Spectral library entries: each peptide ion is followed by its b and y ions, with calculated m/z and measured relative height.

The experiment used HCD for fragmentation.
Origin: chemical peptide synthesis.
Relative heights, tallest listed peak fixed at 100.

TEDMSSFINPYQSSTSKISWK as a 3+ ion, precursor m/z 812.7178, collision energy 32
#1 (147.113,13.7) "y1"
#2 (231.098,60.6) "b2"
#3 (333.192,11.0) "y2"
#4 (346.124,100.0) "b3"
#5 (420.224,23.2) "y3"
#6 (477.165,4.8) "b4"
#7 (533.308,6.8) "y4"
#8 (576.306,3.3) "y10^2"
#9 (657.838,8.9) "y11^2"
#10 (661.403,3.4) "y5"
#11 (706.364,51.0) "y12^2"
#12 (748.435,5.7) "y6"
#13 (763.386,27.9) "y13^2"
#14 (819.928,11.2) "y14^2"
#15 (849.483,5.0) "y7"
#16 (936.515,8.8) "y8"
#17 (936.978,7.8) "y16^2"
#18 (980.494,17.0) "y17^2"
#19 (1023.547,29.5) "y9"
#20 (1046.014,5.0) "y18^2"
#21 (1103.528,9.8) "y19^2"
#22 (1151.605,15.7) "y10"
#23 (1314.669,9.6) "y11"
#24 (1411.722,46.4) "y12"
#25 (1525.765,17.8) "y13"

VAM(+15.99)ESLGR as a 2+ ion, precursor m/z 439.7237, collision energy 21
#1 (171.113,39.0) "b2"
#2 (175.119,1.9) "y1"
#3 (232.140,10.9) "y2"
#4 (318.148,12.9) "b3"
#5 (345.224,8.6) "y3"
#6 (354.671,100.0) "y6^2"
#7 (390.189,71.2) "y7^2"
#8 (432.257,31.4) "y4"
#9 (447.191,6.2) "b4"
#10 (534.223,2.5) "b5"
#11 (561.299,59.9) "y5"
#12 (647.307,1.4) "b6"
#13 (704.328,0.5) "b7"
#14 (708.334,80.7) "y6"
#15 (779.372,38.4) "y7"

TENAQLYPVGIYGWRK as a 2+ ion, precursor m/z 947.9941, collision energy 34
#1 (147.113,4.9) "y1"
#2 (231.098,16.8) "b2"
#3 (303.214,2.6) "y2"
#4 (345.140,20.0) "b3"
#5 (416.178,16.9) "b4"
#6 (489.293,2.0) "y3"
#7 (544.236,5.5) "b5"
#8 (546.315,3.6) "y4"
#9 (657.320,7.9) "b6"
#10 (709.378,11.9) "y5"
#11 (822.462,4.0) "y6"
#12 (879.484,11.4) "y7"
#13 (978.552,3.4) "y8"
#14 (1075.605,100.0) "y9"
#15 (1238.668,47.5) "y10"
#16 (1351.752,23.4) "y11"
#17 (1479.811,8.2) "y12"
#18 (1550.848,4.7) "y13"

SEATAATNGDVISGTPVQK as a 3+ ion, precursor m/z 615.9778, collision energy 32
#1 (147.113,10.0) "y1"
#2 (217.082,100.0) "b2"
#3 (275.171,13.3) "y2"
#4 (288.119,29.9) "b3"
#5 (389.167,10.3) "b4"
#6 (460.204,11.2) "b5"
#7 (471.293,27.3) "y4"
#8 (531.241,9.1) "b6"
#9 (716.394,19.5) "y7"
#10 (829.478,6.2) "y8"
#11 (918.380,20.3) "b10"
#12 (1017.448,7.1) "b11"

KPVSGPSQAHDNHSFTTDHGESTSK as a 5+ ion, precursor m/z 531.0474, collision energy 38
#1 (147.113,59.3) "y1"
#2 (226.155,26.6) "b2"
#3 (234.145,60.6) "y2"
#4 (325.223,23.9) "b3"
#5 (335.193,22.5) "y3"
#6 (373.177,40.5) "y7^2"
#7 (412.255,8.1) "b4"
#8 (422.225,37.1) "y4"
#9 (430.691,17.9) "y8^2"
#10 (452.553,4.9) "b13^3"
#11 (469.277,94.5) "b5"
#12 (481.215,20.0) "y9^2"
#13 (516.562,6.4) "y14^3"
#14 (531.739,46.4) "y10^2"
#15 (551.267,15.3) "y5"
#16 (552.775,11.6) "b11^2"
#17 (600.591,16.5) "y16^3"
#18 (605.273,14.4) "y11^2"
#19 (608.289,100.0) "y6"
#20 (609.797,23.7) "b12^2"
#21 (624.270,16.6) "y17^3"
#22 (648.789,26.0) "y12^2"
#23 (653.362,15.4) "b7"
#24 (695.967,11.5) "y19^3"
#25 (717.318,11.4) "y13^2"
#26 (728.318,20.3) "y20^3"
#27 (745.348,53.7) "y7"
#28 (747.325,12.5) "y21^3"
#29 (774.340,12.7) "y14^2"
#30 (776.336,14.8) "y22^3"
#31 (831.853,15.3) "y15^2"
#32 (860.374,31.2) "y8"
#33 (900.383,9.7) "y16^2"
#34 (935.901,9.1) "y17^2"
#35 (961.422,25.7) "y9"
#36 (1062.470,22.8) "y10"
#37 (1209.538,16.2) "y11"
#38 (1209.539,16.2) "b23^2"
#39 (1296.570,10.1) "y12"

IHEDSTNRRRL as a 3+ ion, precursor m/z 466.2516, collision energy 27
#1 (251.150,35.6) "b2"
#2 (380.193,5.2) "b3"
#3 (451.768,23.2) "y7^2"
#4 (495.220,6.0) "b4"
#5 (509.281,13.1) "y8^2"
#6 (573.802,100.0) "y9^2"
#7 (633.327,8.0) "b10^2"
#8 (642.332,29.6) "y10^2"

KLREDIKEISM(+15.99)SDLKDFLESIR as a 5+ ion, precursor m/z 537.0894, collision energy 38
#1 (175.119,43.8) "y1"
#2 (188.121,1.2) "y3^2"
#3 (242.186,5.8) "b2"
#4 (288.203,14.6) "y2"
#5 (321.682,3.9) "b5^2"
#6 (375.235,70.7) "y3"
#7 (378.224,3.0) "b6^2"
#8 (442.272,7.5) "b7^2"
#9 (504.278,100.0) "y4"
#10 (504.280,100.0) "y8^2"
#11 (506.793,15.2) "b8^2"
#12 (560.822,4.4) "y9^2"
#13 (563.335,7.0) "b9^2"
#14 (606.851,5.3) "b10^2"
#15 (617.362,19.5) "y5"
#16 (640.003,5.5) "b16^3"
#17 (642.357,25.5) "b5"
#18 (661.851,4.2) "y11^2"
#19 (680.369,4.0) "b11^2"
#20 (689.026,2.2) "b17^3"
#21 (735.369,2.1) "y12^2"
#22 (755.441,12.0) "b6"
#23 (764.430,11.8) "y6"
#24 (781.398,6.3) "b13^2"
#25 (837.940,3.8) "b14^2"
#26 (879.457,21.2) "y7"
#27 (883.536,4.2) "b7"
#28 (1007.552,6.1) "y8"
#29 (1012.579,3.5) "b8"

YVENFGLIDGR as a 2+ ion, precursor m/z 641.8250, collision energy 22
#1 (175.119,3.0) "y1"
#2 (232.140,20.8) "y2"
#3 (263.139,74.0) "b2"
#4 (347.167,34.2) "y3"
#5 (389.216,1.8) "y7^2"
#6 (392.182,20.5) "b3"
#7 (446.238,1.5) "y8^2"
#8 (460.251,37.0) "y4"
#9 (506.225,12.3) "b4"
#10 (510.759,17.7) "y9^2"
#11 (560.293,6.4) "y10^2"
#12 (573.336,11.5) "y5"
#13 (630.357,97.2) "y6"
#14 (653.293,26.3) "b5"
#15 (710.314,2.3) "b6"
#16 (777.425,32.0) "y7"
#17 (823.398,5.8) "b7"
#18 (891.468,42.6) "y8"
#19 (936.483,5.1) "b8"
#20 (1020.511,100.0) "y9"
#21 (1051.510,3.4) "b9"
#22 (1119.579,5.0) "y10"

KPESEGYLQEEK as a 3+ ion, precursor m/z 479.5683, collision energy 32
#1 (147.113,18.4) "y1"
#2 (226.155,14.1) "b2"
#3 (267.132,2.2) "y4^2"
#4 (276.155,28.0) "y2"
#5 (286.140,2.3) "b5^2"
#6 (323.674,11.9) "y5^2"
#7 (355.198,8.1) "b3"
#8 (405.198,24.8) "y3"
#9 (405.206,24.8) "y6^2"
#10 (442.230,11.4) "b4"
#11 (533.257,65.8) "y4"
#12 (571.272,16.5) "b5"
#13 (581.275,0.9) "b10^2"
#14 (628.294,100.0) "b6"
#15 (646.341,79.9) "y5"
#16 (791.357,93.9) "b7"
#17 (809.404,5.8) "y6"
#18 (866.425,7.0) "y7"
#19 (904.441,7.2) "b8"

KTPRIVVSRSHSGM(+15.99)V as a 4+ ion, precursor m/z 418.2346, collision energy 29
#1 (118.086,15.4) "y1"
#2 (230.150,2.0) "b2"
#3 (242.156,0.8) "b4^2"
#4 (265.122,3.5) "y2"
#5 (322.143,0.9) "y3"
#6 (396.545,2.2) "y11^3"
#7 (409.175,0.7) "y4"
#8 (421.254,7.9) "b11^3"
#9 (450.265,9.1) "b12^3"
#10 (469.272,100.0) "b13^3"
#11 (480.930,6.9) "y13^3"
#12 (514.612,7.4) "y14^3"
#13 (518.284,45.8) "b14^3"
#14 (631.378,6.8) "b11^2"
#15 (672.364,1.0) "y12^2"
#16 (703.405,14.0) "b13^2"

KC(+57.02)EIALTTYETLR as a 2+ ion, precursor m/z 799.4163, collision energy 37
#1 (175.119,35.1) "y1"
#2 (288.203,4.7) "y2"
#3 (289.133,20.6) "b2"
#4 (389.251,20.7) "y3"
#5 (418.175,11.6) "b3"
#6 (518.293,6.6) "y4"
#7 (531.260,4.8) "b4"
#8 (602.297,6.8) "b5"
#9 (681.357,11.1) "y5"
#10 (715.381,3.7) "b6"
#11 (735.369,2.7) "y12^2"
#12 (782.404,22.6) "y6"
#13 (883.452,52.4) "y7"
#14 (996.536,55.4) "y8"
#15 (1067.573,100.0) "y9"
#16 (1180.657,44.5) "y10"
#17 (1309.700,51.6) "y11"
#18 (1469.730,47.7) "y12"

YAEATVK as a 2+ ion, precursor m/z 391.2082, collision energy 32
#1 (147.113,31.2) "y1"
#2 (235.108,20.6) "b2"
#3 (246.181,32.1) "y2"
#4 (347.229,22.8) "y3"
#5 (364.150,1.8) "b3"
#6 (418.266,30.6) "y4"
#7 (547.309,60.8) "y5"
#8 (618.346,100.0) "y6"

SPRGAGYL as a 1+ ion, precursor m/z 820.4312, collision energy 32
#1 (185.092,16.3) "b2"
#2 (295.165,9.8) "y2"
#3 (341.193,100.0) "b3"
#4 (398.215,9.4) "b4"
#5 (526.273,16.1) "b6"
#6 (636.346,77.2) "y6"
#7 (689.337,28.2) "b7"
#8 (733.399,31.6) "y7"

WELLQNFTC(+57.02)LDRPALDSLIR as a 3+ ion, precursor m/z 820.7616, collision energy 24
#1 (175.119,1.5) "y1"
#2 (316.129,84.1) "b2"
#3 (429.213,51.8) "b3"
#4 (488.319,10.9) "y4"
#5 (520.814,8.4) "y9^2"
#6 (542.297,15.2) "b4"
#7 (578.328,3.1) "y10^2"
#8 (670.356,8.0) "b5"
#9 (714.885,12.0) "y12^2"
#10 (765.409,29.0) "y13^2"
#11 (784.399,2.5) "b6"
#12 (788.882,2.9) "b12^2"
#13 (838.943,21.8) "y14^2"
#14 (884.520,5.3) "y8"
#15 (895.965,67.0) "y15^2"
#16 (959.994,100.0) "y16^2"
#17 (1016.536,75.6) "y17^2"
#18 (1032.515,2.7) "b8"
#19 (1040.621,2.5) "y9"
#20 (1073.078,92.5) "y18^2"
#21 (1137.599,15.2) "y19^2"